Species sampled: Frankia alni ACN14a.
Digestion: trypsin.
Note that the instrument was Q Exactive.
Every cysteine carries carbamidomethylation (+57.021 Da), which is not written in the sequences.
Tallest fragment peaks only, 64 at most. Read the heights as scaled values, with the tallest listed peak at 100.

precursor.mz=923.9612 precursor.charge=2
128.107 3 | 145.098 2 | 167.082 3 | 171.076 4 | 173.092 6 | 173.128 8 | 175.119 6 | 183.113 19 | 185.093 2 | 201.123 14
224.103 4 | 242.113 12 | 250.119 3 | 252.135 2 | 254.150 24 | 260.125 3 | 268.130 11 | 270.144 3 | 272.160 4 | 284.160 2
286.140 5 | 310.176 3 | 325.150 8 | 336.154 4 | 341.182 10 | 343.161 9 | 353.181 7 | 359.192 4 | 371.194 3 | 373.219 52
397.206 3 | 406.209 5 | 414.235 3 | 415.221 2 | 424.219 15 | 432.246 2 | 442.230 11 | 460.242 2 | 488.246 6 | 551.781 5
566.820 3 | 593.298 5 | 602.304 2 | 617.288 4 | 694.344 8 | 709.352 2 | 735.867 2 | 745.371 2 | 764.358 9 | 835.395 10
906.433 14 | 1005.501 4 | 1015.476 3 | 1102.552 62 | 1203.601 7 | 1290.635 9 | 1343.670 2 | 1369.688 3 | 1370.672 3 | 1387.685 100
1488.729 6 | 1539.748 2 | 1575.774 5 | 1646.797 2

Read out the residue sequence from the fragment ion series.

A precursor at m/z 923.9612 with charge 2+ means a neutral mass of 1845.908 Da.

y ladder from the C-terminus, baseline water + proton = 19.018:
y1 175.119: +156.101 = R
y3 373.219: +198.100 = tentatively P + T, order unknown
y4 488.246: +115.027 = D
y5 617.288: +129.042 = E
y6 764.358: +147.070 = F
y7 835.395: +71.037 = A
y8 906.433: +71.038 = A
y9 1005.501: +99.068 = V
y10 1102.552: +97.051 = P
y11 1203.601: +101.049 = T
y12 1290.635: +87.034 = S
y13 1387.685: +97.050 = P
y14 1488.729: +101.044 = T
y15 1575.774: +87.045 = S
y16 1646.797: +71.023 = A
The whole peptide (MH+) lies 200.12 above the last y ion, matching tentatively L/I + S, or T + V, order unknown

Stepping through the b ions from the N-terminus, beginning from a proton (1.007):
b2 201.123: +200.116 = tentatively L/I + S, or T + V, order unknown
b3 272.160: +71.037 = A
b4 359.192: +87.032 = S
b5 460.242: +101.050 = T
b? 745.371: +285.129 = tentatively E + R, or V + W, order unknown

Reading, N- to C-terminus: {200.116}ASTPSTPVAAFED{198.100}R (unresolved stretches are given as masses).

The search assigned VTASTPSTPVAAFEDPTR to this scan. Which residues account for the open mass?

Gap 200.116 -> VT (200.116)
Gap 198.100 -> PT (198.100)
Peptide mass: 1845.911 Da (calculated).

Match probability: 0.99
Fragment matches:
| m/z | ion |
|---|---|
| 1387.685 | y13 |
| 1102.552 | y10 |
| 373.219 | y3 |
| 254.150 | b3-H2O |
| 183.113 | b2-H2O |
| 906.433 | y8 |
| 201.123 | b2 |
| 242.113 | internal-TAS-H2O |
| 442.230 | b5-H2O |
| 268.130 | internal-STP-H2O |
| 835.395 | y7 |
| 341.182 | b4-H2O |
| 1290.635 | y12 |
| 764.358 | y6 |
| 173.128 | a2 |
| 694.344 | y13++ |
| 1203.601 | y11 |
| 488.246 | y4 |
| 1488.729 | y14 |
| 173.092 | internal-TA |
| 175.119 | y1 |
| 1575.774 | y15 |
| 551.781 | y10++ |
| 593.298 | y11-H2O++ |
| 286.140 | internal-STP |
| 359.192 | b4 |
| 617.288 | y5 |
| 1005.501 | y9 |
| 272.160 | b3 |
| 260.125 | internal-TAS |
| 167.082 | internal-PS-H2O |
| 460.242 | b5 |
| 602.304 | y11++ |
| 185.093 | internal-PS |
| 1646.797 | y16 |
| 735.867 | y14-H2O++ |
| 432.246 | a5 |
| 745.371 | b8 |
| 145.098 | internal-TA-CO |